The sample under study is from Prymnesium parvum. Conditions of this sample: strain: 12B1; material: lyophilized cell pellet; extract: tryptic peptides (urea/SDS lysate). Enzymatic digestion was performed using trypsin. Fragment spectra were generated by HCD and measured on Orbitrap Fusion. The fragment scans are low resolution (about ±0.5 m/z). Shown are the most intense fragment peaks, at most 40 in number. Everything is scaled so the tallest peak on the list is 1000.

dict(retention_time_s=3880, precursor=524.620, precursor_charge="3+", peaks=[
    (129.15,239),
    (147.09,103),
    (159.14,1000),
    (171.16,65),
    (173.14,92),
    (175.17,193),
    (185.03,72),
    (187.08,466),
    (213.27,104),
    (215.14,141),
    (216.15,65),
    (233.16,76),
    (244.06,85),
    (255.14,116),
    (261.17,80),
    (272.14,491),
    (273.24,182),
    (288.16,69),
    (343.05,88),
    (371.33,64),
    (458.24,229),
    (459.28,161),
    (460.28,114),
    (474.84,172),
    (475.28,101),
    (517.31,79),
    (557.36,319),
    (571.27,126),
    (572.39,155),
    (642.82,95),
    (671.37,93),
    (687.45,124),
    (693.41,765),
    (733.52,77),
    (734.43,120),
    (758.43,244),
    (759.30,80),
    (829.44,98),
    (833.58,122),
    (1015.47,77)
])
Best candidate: SVTLRPEMTPTLAR
Estimated confidence: 0.99
Other candidates: n/a
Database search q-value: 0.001
Taxon: Prymnesium parvum
Order taken from the database: S1-V2, L4-M8, T9-A13
Fragment assignments: a(2) 159.14, y(1) 175.17, b(2) 187.08, b(3) 288.16, b(8)++ 458.24, y(5) or b(5) 557.36, y(11)++ 642.82, y(12)++ 693.41